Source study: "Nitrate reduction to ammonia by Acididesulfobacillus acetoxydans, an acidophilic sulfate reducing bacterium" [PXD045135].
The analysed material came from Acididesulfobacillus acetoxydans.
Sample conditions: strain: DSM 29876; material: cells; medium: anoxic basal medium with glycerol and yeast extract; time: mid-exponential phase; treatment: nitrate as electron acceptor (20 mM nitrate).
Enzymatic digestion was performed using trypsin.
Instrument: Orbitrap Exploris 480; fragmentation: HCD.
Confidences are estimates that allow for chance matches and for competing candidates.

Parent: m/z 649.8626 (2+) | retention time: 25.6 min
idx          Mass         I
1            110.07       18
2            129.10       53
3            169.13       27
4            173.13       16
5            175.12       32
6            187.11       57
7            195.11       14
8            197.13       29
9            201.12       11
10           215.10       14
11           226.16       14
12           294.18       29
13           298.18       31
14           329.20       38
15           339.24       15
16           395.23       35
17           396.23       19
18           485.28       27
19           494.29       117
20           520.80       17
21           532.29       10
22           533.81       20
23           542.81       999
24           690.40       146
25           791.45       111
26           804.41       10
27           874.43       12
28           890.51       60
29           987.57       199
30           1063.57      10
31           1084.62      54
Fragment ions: 175.12 is y1; 690.40 is y6; 791.45 is y7; 396.23 is y7²⁺; 890.51 is y8; 987.57 is y9; 494.29 is y9²⁺; 1084.62 is y10; 542.81 is y10²⁺; 215.10 is b2; 485.28 is y9-H2O²⁺; 533.81 is y10-H2O²⁺; 187.11 is a2; 169.13 is VP-CO internal; 173.13 is VT-CO internal; 195.11 is PP internal; 197.13 is VP internal; 201.12 is VT internal; 294.18 is VPP internal; 298.18 is PVT internal; 395.23 is PPVT internal
Interpretation: DVPPVTPYAALR (0.99)
Mods: none
Elemental formula: C60H95N15O17
Calculated monoisotopic mass: 1297.7030 Da
Bonds covered: 6 of 11
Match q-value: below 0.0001
Protein's organism: Acididesulfobacillus acetoxydans
Precursor neutral mass: 1297.711 Da
Stretches of unproven order: D1-V2, P7-L11